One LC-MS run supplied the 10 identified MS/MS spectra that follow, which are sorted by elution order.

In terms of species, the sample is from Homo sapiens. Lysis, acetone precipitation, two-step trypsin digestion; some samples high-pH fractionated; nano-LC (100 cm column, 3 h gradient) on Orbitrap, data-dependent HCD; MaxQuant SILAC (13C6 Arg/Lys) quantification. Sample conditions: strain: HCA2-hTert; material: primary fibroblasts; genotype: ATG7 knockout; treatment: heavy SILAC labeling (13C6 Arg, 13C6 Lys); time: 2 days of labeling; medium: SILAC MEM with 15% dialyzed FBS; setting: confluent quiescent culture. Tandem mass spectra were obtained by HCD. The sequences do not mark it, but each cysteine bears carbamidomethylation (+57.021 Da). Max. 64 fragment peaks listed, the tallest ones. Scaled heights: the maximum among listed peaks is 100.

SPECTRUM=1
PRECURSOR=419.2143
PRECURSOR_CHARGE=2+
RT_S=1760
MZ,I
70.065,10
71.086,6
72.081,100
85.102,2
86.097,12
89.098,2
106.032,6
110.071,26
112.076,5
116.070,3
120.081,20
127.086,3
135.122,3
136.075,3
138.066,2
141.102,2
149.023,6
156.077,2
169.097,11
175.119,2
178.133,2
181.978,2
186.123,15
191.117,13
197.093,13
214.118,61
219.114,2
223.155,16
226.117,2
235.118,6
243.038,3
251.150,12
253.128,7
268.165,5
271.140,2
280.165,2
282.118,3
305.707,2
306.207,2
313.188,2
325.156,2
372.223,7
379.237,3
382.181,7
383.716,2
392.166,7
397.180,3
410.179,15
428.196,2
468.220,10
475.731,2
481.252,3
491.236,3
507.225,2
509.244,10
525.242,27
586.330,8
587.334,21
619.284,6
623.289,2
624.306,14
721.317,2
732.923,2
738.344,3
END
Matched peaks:
116.070  y1+
253.128  y2+
397.180  y4+
468.220  y5+
525.242  y6+
624.306  y7+
738.344  y8+
214.118  b2+
313.188  b3+
235.118  y2-H2O+
507.225  y6-H2O+
721.317  y8-NH3+
197.093  b2-NH3+
186.123  a2+
271.140  int(NVG)
282.118  int(GSH)
70.065  Imm-P
72.081  Imm-V
110.071  Imm-H
Candidates, best first:
  VNVGAGSHP 0.99

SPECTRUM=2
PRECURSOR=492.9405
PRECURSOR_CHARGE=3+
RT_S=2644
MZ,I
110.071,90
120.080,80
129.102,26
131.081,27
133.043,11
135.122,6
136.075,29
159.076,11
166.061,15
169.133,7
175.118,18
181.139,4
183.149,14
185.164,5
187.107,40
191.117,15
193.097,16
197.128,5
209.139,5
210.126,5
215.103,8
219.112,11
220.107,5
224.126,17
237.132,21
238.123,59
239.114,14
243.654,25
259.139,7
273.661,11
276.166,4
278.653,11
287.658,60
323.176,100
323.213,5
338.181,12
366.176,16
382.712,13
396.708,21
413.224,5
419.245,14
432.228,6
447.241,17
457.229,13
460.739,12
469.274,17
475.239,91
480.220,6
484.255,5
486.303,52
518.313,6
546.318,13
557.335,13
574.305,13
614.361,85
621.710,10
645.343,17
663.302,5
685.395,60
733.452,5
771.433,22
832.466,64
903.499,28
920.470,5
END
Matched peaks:
175.118  y1+
276.166  y2+
486.303  y4+
243.654  y4++
557.335  y5+
614.361  y6+
685.395  y7+
832.466  y8+
903.499  y9+
239.114  b2+
338.181  b3+
475.239  b4+
238.123  b4++
574.305  b5+
287.658  b5++
645.343  b6+
323.176  b6++
396.708  b7++
432.228  b8++
920.470  b9+
460.739  b9++
259.139  y2-NH3+
469.274  y4-NH3+
457.229  b4-H2O+
278.653  b5-H2O++
447.241  a4+
191.117  int(AF-CO)
209.139  int(VH-CO)
219.112  int(AF)
237.132  int(VH)
110.071  Imm-H
120.080  Imm-F
Candidates, best first:
  HTVHVAFAGAPITR 0.99

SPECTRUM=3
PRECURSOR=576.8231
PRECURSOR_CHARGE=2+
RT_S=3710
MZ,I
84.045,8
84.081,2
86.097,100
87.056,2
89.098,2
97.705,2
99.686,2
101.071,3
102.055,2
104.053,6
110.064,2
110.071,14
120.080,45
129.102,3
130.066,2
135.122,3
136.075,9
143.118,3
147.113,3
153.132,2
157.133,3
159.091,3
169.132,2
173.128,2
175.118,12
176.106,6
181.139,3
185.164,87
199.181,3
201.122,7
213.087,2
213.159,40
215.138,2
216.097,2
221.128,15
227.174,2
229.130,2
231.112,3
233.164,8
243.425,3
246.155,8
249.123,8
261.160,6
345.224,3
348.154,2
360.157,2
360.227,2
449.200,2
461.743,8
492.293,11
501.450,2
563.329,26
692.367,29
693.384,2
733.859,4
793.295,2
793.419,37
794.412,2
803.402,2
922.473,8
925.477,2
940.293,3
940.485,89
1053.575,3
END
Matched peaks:
175.118  y1+
246.155  y2+
345.224  y3+
492.293  y4+
563.329  y5+
692.367  y6+
793.419  y7+
940.485  y8+
1053.575  y9+
213.159  b2+
360.227  b3+
229.130  y2-NH3+
922.473  y8-H2O+
461.743  y8-H2O++
185.164  a2+
221.128  int(FT-CO)
231.112  int(FT-H2O)
233.164  int(IF-CO)
249.123  int(FT)
261.160  int(IF)
348.154  int(EAF)
449.200  int(FTEA)
84.045  Imm-E-H2O
86.097  Imm-L/I
102.055  Imm-E
120.080  Imm-F
Candidates, best first:
  VIFTEAFVAR 0.99

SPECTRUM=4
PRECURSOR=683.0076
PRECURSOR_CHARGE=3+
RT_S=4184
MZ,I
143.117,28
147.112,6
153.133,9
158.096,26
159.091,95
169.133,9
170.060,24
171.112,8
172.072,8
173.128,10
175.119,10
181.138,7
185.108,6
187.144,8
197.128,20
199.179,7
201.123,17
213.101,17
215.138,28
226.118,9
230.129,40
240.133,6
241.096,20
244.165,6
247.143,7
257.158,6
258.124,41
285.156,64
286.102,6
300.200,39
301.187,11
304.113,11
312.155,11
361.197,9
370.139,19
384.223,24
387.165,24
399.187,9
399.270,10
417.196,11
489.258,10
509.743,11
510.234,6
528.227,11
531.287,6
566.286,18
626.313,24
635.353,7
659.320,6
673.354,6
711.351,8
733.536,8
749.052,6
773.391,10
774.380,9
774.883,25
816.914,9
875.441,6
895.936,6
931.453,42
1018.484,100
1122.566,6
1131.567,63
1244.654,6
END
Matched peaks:
175.119  y1+
361.197  y2+
489.258  y3+
626.313  y4+
773.391  y5+
931.453  y7+
1018.484  y8+
509.743  y8++
1131.567  y9+
566.286  y9++
1244.654  y10+
673.354  y11++
774.380  y13++
258.124  b2+
387.165  b3+
230.129  a2+
173.128  int(IS-CO)
187.144  int(TI-CO)
197.128  int(TI-H2O)
201.123  int(IS)
215.138  int(TI)
286.102  int(SDT-H2O)
304.113  int(SDT)
417.196  int(ISDT)
159.091  Imm-W
Candidates, best first:
  WAEISDTIISGTFHQWR 0.99

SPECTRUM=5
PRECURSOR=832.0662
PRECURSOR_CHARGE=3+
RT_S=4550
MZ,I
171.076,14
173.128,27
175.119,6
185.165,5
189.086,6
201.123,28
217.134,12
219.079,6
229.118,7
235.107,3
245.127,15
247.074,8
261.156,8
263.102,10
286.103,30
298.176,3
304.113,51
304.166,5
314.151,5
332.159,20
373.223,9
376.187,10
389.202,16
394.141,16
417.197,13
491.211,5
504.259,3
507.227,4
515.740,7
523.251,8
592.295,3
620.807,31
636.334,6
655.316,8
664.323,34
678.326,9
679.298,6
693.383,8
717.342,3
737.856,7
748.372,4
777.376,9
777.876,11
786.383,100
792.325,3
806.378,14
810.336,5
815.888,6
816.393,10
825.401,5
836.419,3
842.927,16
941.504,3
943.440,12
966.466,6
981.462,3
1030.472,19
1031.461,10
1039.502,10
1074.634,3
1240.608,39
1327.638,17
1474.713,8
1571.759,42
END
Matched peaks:
175.119  y1+
373.223  y3+
504.259  y4+
678.326  y6+
806.378  y7+
943.440  y8+
1030.472  y9+
515.740  y9++
1240.608  y11+
620.807  y11++
1327.638  y12+
664.323  y12++
1474.713  y13+
737.856  y13++
1571.759  y14+
786.383  y14++
842.927  y15++
1039.502  y18++
189.086  b2+
304.113  b3+
417.197  b4+
679.298  b6+
810.336  b7+
507.227  y9-NH3++
655.316  y12-H2O++
777.376  y14-H2O++
777.876  y14-NH3++
171.076  b2-H2O+
286.103  b3-H2O+
792.325  b7-H2O+
389.202  a4+
173.128  int(IS-CO)
201.123  int(IS)
217.134  int(PF-CO)
219.079  int(SM)
229.118  int(DI)
235.107  int(FS)
245.127  int(PF)
247.074  int(DM)
263.102  int(FD)
298.176  int(SPI)
314.151  int(PFS-H2O)
332.159  int(PFS)
376.187  int(DIF)
394.141  int(FDM)
491.211  int(DIFD)
Candidates, best first:
  STDIFDMIPFSPISHQSSMPTR 0.99

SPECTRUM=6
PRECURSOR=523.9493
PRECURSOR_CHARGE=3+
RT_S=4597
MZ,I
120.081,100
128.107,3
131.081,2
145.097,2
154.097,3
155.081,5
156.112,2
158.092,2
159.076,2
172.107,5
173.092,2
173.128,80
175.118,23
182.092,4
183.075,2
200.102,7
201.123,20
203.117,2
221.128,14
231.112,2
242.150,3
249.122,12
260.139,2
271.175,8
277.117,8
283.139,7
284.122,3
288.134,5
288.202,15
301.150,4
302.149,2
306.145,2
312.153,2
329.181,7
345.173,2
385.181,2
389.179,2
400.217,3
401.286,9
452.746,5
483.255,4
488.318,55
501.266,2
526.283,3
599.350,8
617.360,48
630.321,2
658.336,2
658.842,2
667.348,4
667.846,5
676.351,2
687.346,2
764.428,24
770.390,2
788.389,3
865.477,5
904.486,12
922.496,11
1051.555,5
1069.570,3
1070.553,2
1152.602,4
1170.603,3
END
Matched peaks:
175.118  y1+
288.202  y2+
401.286  y3+
488.318  y4+
617.360  y5+
764.428  y6+
865.477  y7+
922.496  y8+
1069.570  y9+
1170.603  y10+
201.123  b2+
329.181  b3+
400.217  b4+
501.266  b5+
158.092  y1-NH3+
271.175  y2-NH3+
599.350  y5-H2O+
904.486  y8-H2O+
452.746  y8-H2O++
1051.555  y9-H2O+
526.283  y9-H2O++
1152.602  y10-H2O+
676.351  y12-H2O++
312.153  b3-NH3+
483.255  b5-H2O+
630.321  b6-H2O+
687.346  b7-H2O+
788.389  b8-H2O+
173.128  a2+
131.081  int(GT-CO)
145.097  int(AT-CO)
155.081  int(AT-H2O)
159.076  int(GT)
172.107  int(QA-CO)
173.092  int(AT)
200.102  int(QA)
221.128  int(TF-CO)
231.112  int(TF-H2O)
242.150  int(LQ)
249.122  int(TF)
277.117  int(FE)
283.139  int(QAT-H2O)
288.134  int(TFG-H2O)
301.150  int(QAT)
306.145  int(TFG)
120.081  Imm-F
Candidates, best first:
  SLQATFGTFESILR 0.99

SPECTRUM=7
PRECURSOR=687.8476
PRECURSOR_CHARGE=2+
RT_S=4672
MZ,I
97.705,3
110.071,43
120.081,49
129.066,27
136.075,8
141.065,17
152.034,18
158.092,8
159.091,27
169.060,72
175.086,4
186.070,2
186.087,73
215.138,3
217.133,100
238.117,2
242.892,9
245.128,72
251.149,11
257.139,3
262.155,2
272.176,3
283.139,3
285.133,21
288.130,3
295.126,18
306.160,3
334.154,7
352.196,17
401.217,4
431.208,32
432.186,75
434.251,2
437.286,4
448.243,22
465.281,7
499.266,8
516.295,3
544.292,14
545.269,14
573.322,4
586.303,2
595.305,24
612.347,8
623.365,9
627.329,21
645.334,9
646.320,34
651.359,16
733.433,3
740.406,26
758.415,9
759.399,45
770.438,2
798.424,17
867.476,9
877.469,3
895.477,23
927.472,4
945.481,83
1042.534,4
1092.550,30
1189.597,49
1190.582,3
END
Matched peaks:
295.126  y2+
432.186  y3+
545.269  y4+
646.320  y5+
759.399  y6+
945.481  y7+
1092.550  y8+
1189.597  y9+
595.305  y9++
186.087  b2+
283.139  b3+
927.472  y7-H2O+
586.303  y9-H2O++
169.060  b2-NH3+
158.092  a2+
215.138  int(LT)
217.133  int(PF-CO)
245.128  int(PF)
251.149  int(LH)
257.139  int(HF-CO)
285.133  int(HF)
306.160  int(FW-CO)
334.154  int(FW)
352.196  int(TLH)
401.217  int(WLT)
431.208  int(PFW)
465.281  int(LTLH)
499.266  int(TLHF)
544.292  int(PFWL)
645.334  int(PFWLT)
758.415  int(PFWLTL)
110.071  Imm-H
120.081  Imm-F
159.091  Imm-W
Candidates, best first:
  GQPFWLTLHFE 0.99

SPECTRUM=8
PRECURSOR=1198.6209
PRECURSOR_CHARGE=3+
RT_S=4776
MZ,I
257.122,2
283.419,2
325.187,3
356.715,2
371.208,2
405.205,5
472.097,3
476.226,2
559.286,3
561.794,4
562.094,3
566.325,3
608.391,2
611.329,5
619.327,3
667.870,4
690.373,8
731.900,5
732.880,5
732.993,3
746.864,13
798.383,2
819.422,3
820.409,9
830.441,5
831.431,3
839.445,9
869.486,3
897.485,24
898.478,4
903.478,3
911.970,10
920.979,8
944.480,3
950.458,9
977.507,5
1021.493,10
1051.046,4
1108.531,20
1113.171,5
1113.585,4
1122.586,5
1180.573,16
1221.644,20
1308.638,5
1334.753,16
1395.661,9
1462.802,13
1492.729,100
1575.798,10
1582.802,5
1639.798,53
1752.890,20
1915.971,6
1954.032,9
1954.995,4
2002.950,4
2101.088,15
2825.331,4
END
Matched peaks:
405.205  y3+
690.373  y6+
819.422  y7+
950.458  y8+
1021.493  y9+
1108.531  y10+
1308.638  y12+
1395.661  y13+
1492.729  y14+
746.864  y14++
1639.798  y15+
820.409  y15++
1752.890  y16+
1915.971  y17+
2002.950  y18+
559.286  b5+
897.485  b8+
1122.586  b10+
561.794  b10++
1221.644  b11+
611.329  b11++
1334.753  b12+
667.870  b12++
1462.802  b13+
731.900  b13++
839.445  b15++
920.979  b16++
1954.032  b17+
977.507  b17++
2101.088  b18+
1051.046  b18++
830.441  b15-H2O++
911.970  b16-H2O++
869.486  a8+
257.122  int(QQ)
325.187  int(PQV)
566.325  int(PQVLQ)
Candidates, best first:
  SSLDRPQLPQVLQQSYIFPSSISAMEATITER picked at isotope +1 0.90

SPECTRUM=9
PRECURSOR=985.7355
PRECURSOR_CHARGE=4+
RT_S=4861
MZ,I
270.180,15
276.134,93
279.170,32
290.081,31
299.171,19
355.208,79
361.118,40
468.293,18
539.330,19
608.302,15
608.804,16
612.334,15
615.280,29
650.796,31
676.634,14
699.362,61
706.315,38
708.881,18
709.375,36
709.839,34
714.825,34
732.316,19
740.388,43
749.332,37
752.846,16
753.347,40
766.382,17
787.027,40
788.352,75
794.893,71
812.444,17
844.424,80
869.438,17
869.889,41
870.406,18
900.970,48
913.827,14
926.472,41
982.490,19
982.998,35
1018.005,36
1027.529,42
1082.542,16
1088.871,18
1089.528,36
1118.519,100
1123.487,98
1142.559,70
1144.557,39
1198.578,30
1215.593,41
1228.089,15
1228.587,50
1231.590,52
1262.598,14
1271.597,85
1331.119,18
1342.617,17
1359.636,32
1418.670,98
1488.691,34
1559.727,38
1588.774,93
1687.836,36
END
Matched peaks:
355.208  y3+
468.293  y4+
539.330  y5+
699.362  y6+
812.444  y7+
926.472  y8+
1027.529  y9+
1142.559  y10+
1271.597  y11+
1418.670  y12+
709.839  y12++
766.382  y13++
1588.774  y14+
794.893  y14++
1687.836  y15+
844.424  y15++
900.970  y16++
982.490  y17++
1018.005  y18++
1082.542  y19++
1231.590  b11-NH3+
1118.519  b20-NH3++
270.180  int(LVG)
276.134  int(FQ)
982.998  y17++ 13C
Candidates, best first:
  [Acetyl]-DLRFQSSAVMALQEASEAYLVGLFEDTNLCAIHAK 0.99

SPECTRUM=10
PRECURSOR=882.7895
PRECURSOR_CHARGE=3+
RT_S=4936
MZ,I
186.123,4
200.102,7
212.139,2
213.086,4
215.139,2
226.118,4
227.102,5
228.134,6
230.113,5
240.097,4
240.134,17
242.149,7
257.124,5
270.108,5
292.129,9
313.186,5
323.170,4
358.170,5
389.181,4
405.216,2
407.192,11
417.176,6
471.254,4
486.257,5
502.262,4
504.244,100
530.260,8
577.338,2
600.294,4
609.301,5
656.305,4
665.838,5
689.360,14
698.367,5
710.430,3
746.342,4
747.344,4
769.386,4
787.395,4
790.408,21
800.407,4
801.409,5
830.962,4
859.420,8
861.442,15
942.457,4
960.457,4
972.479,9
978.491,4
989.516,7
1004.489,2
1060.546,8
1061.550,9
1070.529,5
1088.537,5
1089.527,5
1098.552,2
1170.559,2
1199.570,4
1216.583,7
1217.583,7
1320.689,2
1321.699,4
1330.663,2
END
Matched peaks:
407.192  y3+
504.244  y4+
689.360  y6+
790.408  y7+
861.442  y8+
989.516  y9+
1060.546  y10+
787.395  b8+
1217.583  b12+
292.129  y2-H2O+
389.181  y3-H2O+
972.479  y9-NH3+
486.257  y9-H2O++
978.491  y18-NH3++
240.134  b3-H2O+
656.305  b7-H2O+
769.386  b8-H2O+
1098.552  b11-H2O+
186.123  int(GK)
200.102  int(AQ)
213.086  int(PD)
215.139  int(LT)
226.118  int(PQ)
230.113  int(TQ)
242.149  int(QL)
257.124  int(QQ)
270.108  int(PDG)
313.186  int(QLA)
323.170  int(PPQ)
358.170  int(TQQ)
417.176  int(PDGF)
471.254  int(LTQQ)
530.260  int(PDGFL)
1061.550  y10+ 13C
Candidates, best first:
  ASVPDGFLSELTQQLAQATGKPPQY 0.90